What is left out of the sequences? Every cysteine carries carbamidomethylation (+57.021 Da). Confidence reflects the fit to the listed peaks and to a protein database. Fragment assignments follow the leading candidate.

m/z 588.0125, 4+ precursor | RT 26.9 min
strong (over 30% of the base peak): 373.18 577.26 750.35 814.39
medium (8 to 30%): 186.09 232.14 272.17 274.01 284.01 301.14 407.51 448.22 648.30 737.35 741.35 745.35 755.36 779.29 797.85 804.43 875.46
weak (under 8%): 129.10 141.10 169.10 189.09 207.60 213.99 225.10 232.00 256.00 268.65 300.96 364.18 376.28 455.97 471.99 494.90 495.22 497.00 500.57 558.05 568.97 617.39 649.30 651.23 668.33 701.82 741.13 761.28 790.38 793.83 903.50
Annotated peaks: {"232.14": "y2", "448.22": "y4", "577.26": "y5", "648.30": "y6", "745.35": "y7", "373.18": "y7 2+", "701.82": "y13 2+", "750.35": "y14 2+", "500.57": "y14 3+", "814.39": "y16 2+", "189.09": "b2", "651.23": "b6", "779.29": "b8", "364.18": "y7-H2O 2+", "741.35": "y14-H2O 2+", "761.28": "b8-H2O", "793.83": "b16-H2O 2+", "141.10": "internal-AP-CO", "169.10": "internal-AP", "186.09": "internal-GAG", "668.33": "internal-PMREPG"}
Assignment: TSEEM[Oxidation]GAGAPMREPGSPAESEGR
Probability correct: 99%
PTMs: oxidation on M5
Molecular formula: C92H149N29O39S2
Precursor error: +8.5 ppm
Intensity explained: 64%
Backbone bonds with an ion: 11 of 22
Protein's organism: Homo sapiens
Measured neutral mass: 2348.021 Da

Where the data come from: The material is from Homo sapiens. Proteins were cut into peptides with trypsin. Fragmentation = HCD.